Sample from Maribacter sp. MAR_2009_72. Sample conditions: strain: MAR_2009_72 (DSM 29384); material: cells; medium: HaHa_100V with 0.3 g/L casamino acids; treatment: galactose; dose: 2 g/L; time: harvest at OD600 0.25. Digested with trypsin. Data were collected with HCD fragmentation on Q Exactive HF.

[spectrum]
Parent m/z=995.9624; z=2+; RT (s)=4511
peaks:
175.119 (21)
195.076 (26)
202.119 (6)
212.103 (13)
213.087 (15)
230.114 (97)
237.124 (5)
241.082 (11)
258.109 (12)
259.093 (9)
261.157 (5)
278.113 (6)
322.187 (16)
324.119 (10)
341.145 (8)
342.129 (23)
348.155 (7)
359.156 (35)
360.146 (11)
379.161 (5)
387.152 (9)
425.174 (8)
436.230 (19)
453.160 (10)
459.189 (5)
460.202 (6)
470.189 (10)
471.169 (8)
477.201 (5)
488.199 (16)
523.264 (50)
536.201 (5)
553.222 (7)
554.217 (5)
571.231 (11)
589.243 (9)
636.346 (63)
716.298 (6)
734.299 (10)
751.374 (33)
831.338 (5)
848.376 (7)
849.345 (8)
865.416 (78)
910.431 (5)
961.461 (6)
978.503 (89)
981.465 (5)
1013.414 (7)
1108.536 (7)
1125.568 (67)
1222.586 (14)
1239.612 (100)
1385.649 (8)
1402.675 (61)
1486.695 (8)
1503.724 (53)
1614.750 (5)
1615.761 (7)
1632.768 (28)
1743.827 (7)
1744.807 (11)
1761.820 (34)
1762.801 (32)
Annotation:
175.119 y(1) +R
322.187 y(2) +F
436.230 y(3) +N
523.264 y(4) +S
636.346 y(5) +L
751.374 y(6) +D
865.416 y(7) +N
978.503 y(8) +L
1125.568 y(9) +F
1239.612 y(10) +N
1402.675 y(11) +Y
1503.724 y(12) +T
1632.768 y(13) +E
1761.820 y(14) +E
230.114 b(2) +TQ
359.156 b(3) +E
488.199 b(4) +E
589.243 b(5) +T
1013.414 b(8) +YNF
1108.536 y(9)-NH3
1222.586 y(10)-NH3
1385.649 y(11)-NH3
1486.695 y(12)-NH3
1614.750 y(13)-H2O
212.103 b(2)-H2O
213.087 b(2)-NH3
341.145 b(3)-H2O
342.129 b(3)-NH3
470.189 b(4)-H2O
471.169 b(4)-NH3
571.231 b(5)-H2O
734.299 b(6)-H2O
202.119 a(2)
460.202 a(4)
241.082 internal EE-H2O
258.109 internal QE
259.093 internal EE
278.113 internal YN
379.161 internal TYN
387.152 internal QEE
1615.761 y(13)-H2O isotope
Top hit: TQEETYNFLNDLSNFR
Confidence: 99%
Mods: none; Share of listed intensity explained: 84%; Backbone bonds with an ion: 14 of 15; Order not shown by the fragments: T1-Q2